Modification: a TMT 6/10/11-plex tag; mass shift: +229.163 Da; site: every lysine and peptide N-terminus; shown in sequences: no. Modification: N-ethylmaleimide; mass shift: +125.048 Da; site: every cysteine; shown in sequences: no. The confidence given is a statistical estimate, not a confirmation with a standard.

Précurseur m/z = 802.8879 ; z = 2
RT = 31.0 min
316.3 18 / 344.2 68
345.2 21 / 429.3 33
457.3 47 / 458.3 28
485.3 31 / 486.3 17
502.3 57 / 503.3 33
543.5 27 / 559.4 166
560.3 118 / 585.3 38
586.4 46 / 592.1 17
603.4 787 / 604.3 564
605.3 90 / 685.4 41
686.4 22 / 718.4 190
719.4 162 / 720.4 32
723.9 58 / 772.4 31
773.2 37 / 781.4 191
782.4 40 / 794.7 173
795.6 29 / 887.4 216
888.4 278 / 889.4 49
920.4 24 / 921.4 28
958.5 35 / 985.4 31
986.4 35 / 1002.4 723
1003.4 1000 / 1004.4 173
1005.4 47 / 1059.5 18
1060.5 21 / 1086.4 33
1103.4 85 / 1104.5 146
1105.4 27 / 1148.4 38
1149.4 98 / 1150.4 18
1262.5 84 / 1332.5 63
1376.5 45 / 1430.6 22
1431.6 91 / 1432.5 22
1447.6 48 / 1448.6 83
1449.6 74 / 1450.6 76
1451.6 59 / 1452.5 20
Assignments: 502.3 y4 | 603.4 y5 | 718.4 y6 | 920.4 y8 | 1148.4 y9 | 344.2 b1 | 457.3 b2 | 685.4 b3 | 772.4 b4 | 887.4 b5 | 1002.4 b6 | 1103.4 b7 | 1430.6 b10 | 485.3 y4-NH3 | 585.3 y5-H2O | 586.4 y5-NH3 | 985.4 b6-NH3 | 1086.4 b7-NH3 | 316.3 a1 | 429.3 a2 | 794.7 p-NH3++ | 686.4 b3 iso1
ID: NLCSDDTPMVR
Reliability: 0.99
Also possible: none in contention
Molecular formula: C63[13C]4H110N17[15N]O23S2 | Mass error: +4.7 ppm | Backbone bonds with an ion: 8 of 10 | Protein match: Serine/threonine-protein phosphatase 2A 65 kDa regulatory subunit A alpha isoform (Ppp2r1a, Q76MZ3) | Location: 172-182 | Measured neutral mass: 1603.761 Da

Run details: The sample was taken from Mus musculus. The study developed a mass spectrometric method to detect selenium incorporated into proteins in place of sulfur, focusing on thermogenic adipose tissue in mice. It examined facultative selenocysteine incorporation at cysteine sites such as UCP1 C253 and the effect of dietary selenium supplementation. Proteins were proteolysed with trypsin. Spectra were recorded on LTQ Orbitrap Velos using CID fragmentation. Expect fragment mass errors of up to 0.5 m/z.